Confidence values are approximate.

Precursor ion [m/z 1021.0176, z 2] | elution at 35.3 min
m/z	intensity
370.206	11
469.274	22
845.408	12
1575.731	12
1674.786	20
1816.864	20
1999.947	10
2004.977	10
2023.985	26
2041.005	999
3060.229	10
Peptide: HKGDAAIGTLELQASGTEDK
Certainty: 60%
Interpreted peaks: nothing assigned

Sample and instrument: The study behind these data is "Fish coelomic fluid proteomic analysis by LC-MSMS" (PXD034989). Enzyme used for proteolysis: trypsin. Instrument: timsTOF Pro.